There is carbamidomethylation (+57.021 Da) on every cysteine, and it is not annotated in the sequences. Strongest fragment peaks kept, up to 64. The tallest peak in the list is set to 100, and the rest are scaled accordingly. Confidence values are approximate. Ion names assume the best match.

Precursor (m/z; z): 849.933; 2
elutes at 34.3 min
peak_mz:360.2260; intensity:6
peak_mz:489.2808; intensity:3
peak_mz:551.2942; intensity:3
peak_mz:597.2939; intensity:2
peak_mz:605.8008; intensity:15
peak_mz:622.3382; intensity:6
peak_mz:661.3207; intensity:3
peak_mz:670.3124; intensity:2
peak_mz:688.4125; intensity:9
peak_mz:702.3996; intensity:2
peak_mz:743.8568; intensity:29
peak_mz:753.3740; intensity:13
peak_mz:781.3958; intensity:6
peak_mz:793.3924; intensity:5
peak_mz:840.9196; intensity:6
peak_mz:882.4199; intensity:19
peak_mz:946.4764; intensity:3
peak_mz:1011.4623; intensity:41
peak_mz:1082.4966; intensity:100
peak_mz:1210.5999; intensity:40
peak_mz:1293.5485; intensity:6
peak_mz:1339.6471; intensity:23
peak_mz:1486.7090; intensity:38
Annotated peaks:
551.2942	y4
622.3382	y5 +A
753.3740	y6 +M
882.4199	y7 +E
1011.4623	y8 +E
1082.4966	y9 +A
1210.5999	y10 +K
605.8008	y10(2+)
1339.6471	y11 +E
670.3124	y11(2+)
1486.7090	y12 +F
743.8568	y12(2+)
793.3924	y13(2+) +V
360.2260	b3 +LVF
489.2808	b4 +E
688.4125	b6 +KA
946.4764	b8 +EE
597.2939	y10-NH3(2+)
661.3207	y11-H2O(2+)
840.9196	precursor-H2O(2+)
Best candidate: LVFEKAEEMAQTFR
How sure: 0.99
Modified residues: none
Bond coverage: 10 of 13

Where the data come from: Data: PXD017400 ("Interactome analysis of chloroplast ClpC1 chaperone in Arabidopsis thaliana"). Material from Arabidopsis thaliana was analysed. The sample: material: rosette leaf, StrepTactin affinity eluate. Enzyme used for proteolysis: trypsin. Acquired on Q Exactive.